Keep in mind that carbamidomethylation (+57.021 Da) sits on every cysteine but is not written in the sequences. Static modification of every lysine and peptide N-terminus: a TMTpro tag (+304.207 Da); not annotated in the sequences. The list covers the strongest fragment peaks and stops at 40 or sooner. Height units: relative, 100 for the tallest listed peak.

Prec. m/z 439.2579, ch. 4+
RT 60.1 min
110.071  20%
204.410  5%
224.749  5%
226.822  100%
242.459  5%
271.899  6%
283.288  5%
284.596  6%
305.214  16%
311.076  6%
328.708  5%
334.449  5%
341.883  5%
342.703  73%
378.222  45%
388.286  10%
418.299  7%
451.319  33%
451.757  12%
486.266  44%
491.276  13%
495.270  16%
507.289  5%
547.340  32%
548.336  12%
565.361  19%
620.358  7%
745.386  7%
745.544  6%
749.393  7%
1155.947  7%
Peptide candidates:
#1 LEHAFSVTNK (confidence 99%)
Formula: C67[13C]14H130N16[15N]4O22; Calculated monoisotopic mass: 1753.0020 Da; Precursor mass error: +0.3 ppm; Matched intensity: 60%; Backbone bonds with an ion: 8 of 9; From protein: Acyl-coenzyme A dehydrogenase (Bd2174, Q6ML47); Location: 738-747; Taxon: Bdellovibrio bacteriovorus; Residues whose order the peaks leave open: V7-T8
Explained peaks: {"110.07": "imm. H", "305.21": "whole tag", "342.70": "b3++", "378.22": "b4++", "418.30": "b1", "451.32": "y1", "451.76": "b5++", "486.27": "b6-H2O++", "495.27": "b6++", "547.34": "b2", "548.34": "y2-NH3", "565.36": "y2"}

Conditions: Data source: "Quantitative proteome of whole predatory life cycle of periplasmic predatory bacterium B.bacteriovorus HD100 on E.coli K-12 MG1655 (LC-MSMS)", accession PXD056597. The sample was prepared from Bdellovibrio bacteriovorus HD100. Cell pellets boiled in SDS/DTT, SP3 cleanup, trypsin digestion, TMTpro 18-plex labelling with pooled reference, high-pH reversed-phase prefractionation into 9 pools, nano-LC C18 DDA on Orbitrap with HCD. Recorded for this sample: strain: HD100 and K-12 MG1655; material: cell pellet; genotype: wild type; medium: Ca/HEPES buffer. Protein cleavage by trypsin. Acquisition instrument: Orbitrap Fusion Lumos.